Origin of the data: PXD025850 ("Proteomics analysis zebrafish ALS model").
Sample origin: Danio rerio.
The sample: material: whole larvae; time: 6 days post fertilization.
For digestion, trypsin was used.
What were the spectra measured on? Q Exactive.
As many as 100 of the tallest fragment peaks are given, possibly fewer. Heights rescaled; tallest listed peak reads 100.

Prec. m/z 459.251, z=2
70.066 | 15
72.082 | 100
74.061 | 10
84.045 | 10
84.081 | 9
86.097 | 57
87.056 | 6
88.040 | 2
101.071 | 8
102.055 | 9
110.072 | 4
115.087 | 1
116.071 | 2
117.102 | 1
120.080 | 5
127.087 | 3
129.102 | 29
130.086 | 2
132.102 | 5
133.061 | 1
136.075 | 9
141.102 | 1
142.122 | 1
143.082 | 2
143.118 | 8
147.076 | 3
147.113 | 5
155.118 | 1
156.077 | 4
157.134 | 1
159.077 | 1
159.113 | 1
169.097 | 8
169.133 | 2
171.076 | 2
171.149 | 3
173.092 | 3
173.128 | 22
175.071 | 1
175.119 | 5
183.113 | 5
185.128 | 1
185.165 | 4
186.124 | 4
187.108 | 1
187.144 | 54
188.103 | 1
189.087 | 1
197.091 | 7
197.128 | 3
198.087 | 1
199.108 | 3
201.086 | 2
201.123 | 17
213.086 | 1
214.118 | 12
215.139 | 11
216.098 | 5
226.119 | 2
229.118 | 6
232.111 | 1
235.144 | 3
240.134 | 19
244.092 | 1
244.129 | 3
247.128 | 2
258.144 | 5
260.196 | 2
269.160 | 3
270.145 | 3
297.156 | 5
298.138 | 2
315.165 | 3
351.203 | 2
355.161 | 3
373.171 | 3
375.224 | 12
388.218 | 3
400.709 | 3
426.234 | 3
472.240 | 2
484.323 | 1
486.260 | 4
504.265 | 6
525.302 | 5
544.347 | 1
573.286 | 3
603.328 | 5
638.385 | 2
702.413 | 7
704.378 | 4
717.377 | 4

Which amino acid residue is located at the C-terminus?
Leucine or isoleucine, written L/I.

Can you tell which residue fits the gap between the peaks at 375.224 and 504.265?
The residue matching the gap of 129.041 is glutamate (E), residue mass 129.043.

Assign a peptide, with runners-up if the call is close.
1. VNTVEKDL (0.98)

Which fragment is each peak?
72.082 is imm V | 74.061 is imm T | 84.045 is imm E-H2O | 84.081 is imm K-NH3 | 86.097 is imm L/I | 87.056 is imm N | 88.040 is imm D | 102.055 is imm E | 132.102 is y1 | 186.124 is a2 | 197.091 is b2-NH3 | 214.118 is b2 | 229.118 is y2-H2O | 247.128 is y2 | 297.156 is b3-H2O | 298.138 is b3-NH3 | 315.165 is b3 | 355.161 is internal EKD-H2O | 373.171 is internal EKD | 375.224 is y3 | 400.709 is y7-H2O^2+ | 472.240 is internal VEKD | 486.260 is y4-H2O | 504.265 is y4 | 603.328 is y5 | 704.378 is y6

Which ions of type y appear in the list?
y1, y2, y3, y4, y5 and y6.

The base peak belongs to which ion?
The m/z 72.082 peak is imm V, meaning the immonium ion of valine.

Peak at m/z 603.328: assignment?
m/z 603.328, ion y5, the last 5 residues (VEKDL), charge 1+.